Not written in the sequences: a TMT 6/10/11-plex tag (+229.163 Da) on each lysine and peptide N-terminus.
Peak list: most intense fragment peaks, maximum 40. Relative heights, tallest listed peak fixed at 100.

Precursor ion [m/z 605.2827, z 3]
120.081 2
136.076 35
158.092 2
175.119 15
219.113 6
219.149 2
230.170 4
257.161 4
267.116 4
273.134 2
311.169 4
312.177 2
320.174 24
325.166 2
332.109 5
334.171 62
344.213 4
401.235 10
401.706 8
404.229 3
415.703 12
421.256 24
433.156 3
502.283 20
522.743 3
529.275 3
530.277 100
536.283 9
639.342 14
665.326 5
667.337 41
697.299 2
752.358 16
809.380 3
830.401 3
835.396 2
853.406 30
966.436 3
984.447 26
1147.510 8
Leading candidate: NGEHYMTSEDFVR - very strong
Chemical formula: C75[13C]4H117N20[15N]O26S
Mass error: -2.3 ppm
Intensity explained: 89%
Observed mass: 1812.826 Da
Order taken from the database: F11-V12
Ions assigned: 120.081 -> imm F | 136.076 -> imm Y | 158.092 -> y1-NH3 | 175.119 -> y1 | 230.170 -> whole tag | 257.161 -> y2-NH3 | 325.166 -> b4-H2O++ | 332.109 -> SED internal | 334.171 -> b4++ | 344.213 -> b1 | 401.235 -> b2 | 404.229 -> y3-NH3 | 415.703 -> b5++ | 421.256 -> y3 | 433.156 -> TSED internal | 502.283 -> a3 | 522.743 -> b7-H2O++ | 530.277 -> b3 | 536.283 -> y4 | 639.342 -> a4 | 665.326 -> y5 | 667.337 -> b4 | 697.299 -> b10++ | 752.358 -> y6 | 830.401 -> b5 | 835.396 -> y7-H2O | 853.406 -> y7 | 966.436 -> y8-H2O | 984.447 -> y8 | 1147.510 -> y9

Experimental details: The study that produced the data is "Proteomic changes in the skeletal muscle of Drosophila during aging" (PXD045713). Material from Drosophila melanogaster was analysed. The sample: run type: fraction series; strain: w1118; material: thorax (skeletal muscle), male; mixed conditions: age 1 week and 8 weeks; fraction: 2. Digestion was done with trypsin. Data were collected with HCD fragmentation on Orbitrap Fusion.